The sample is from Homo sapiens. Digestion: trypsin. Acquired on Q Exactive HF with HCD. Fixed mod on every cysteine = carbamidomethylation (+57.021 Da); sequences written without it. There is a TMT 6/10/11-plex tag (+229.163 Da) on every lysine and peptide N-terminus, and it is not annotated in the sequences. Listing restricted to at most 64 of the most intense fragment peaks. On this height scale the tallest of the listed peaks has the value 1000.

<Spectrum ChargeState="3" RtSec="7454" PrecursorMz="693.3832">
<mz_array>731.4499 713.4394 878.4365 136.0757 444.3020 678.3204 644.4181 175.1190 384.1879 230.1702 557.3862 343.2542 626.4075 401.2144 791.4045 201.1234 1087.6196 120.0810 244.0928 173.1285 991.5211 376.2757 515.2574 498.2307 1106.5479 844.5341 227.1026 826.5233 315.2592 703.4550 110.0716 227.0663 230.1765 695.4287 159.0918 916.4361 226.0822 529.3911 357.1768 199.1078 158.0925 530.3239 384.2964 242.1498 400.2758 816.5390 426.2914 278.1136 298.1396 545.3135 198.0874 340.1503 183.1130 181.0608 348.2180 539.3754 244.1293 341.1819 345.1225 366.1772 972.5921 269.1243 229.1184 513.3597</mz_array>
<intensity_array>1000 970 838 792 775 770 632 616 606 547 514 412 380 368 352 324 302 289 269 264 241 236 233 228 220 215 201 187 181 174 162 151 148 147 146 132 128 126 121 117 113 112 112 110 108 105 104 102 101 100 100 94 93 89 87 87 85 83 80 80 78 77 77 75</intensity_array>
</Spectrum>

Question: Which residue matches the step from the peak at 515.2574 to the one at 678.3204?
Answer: The peaks are 163.0630 apart, matching tyrosine (Y) with residue mass 163.0633.

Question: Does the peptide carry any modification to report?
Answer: Modifications to report: none.

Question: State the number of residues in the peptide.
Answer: Peptide length = 16 residues.

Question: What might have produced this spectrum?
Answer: ITISSLQDLSIYNPER (prob. 99%)

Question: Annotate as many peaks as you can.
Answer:
  136.0757 immonium Y
  158.0925 y1-NH3
  173.1285 internal IS-CO
  175.1190 y1
  183.1130 internal IS-H2O
  199.1078 internal PE-CO
  201.1234 internal IS
  227.1026 internal PE
  229.1184 internal DL
  230.1702 intact tag
  242.1498 internal LQ
  244.0928 internal QD
  278.1136 internal YN
  315.2592 a1
  343.2542 b1
  357.1768 internal LQD
  384.1879 y3-NH3
  401.2144 y3
  426.2914 b2-H2O
  444.3020 b2
  498.2307 y4-NH3
  515.2574 y4
  529.3911 a3
  539.3754 b3-H2O
  557.3862 b3
  626.4075 b4-H2O
  644.4181 b4
  678.3204 y5
  703.4550 a5
  713.4394 b5-H2O
  731.4499 b5
  791.4045 y6
  816.5390 a6
  826.5233 b6-H2O
  844.5341 b6
  878.4365 y7
  972.5921 b7
  991.5211 y8
  1087.6196 b8
  1106.5479 y9

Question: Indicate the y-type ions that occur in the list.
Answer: y1, y3, y4, y5, y6, y7, y8 and y9.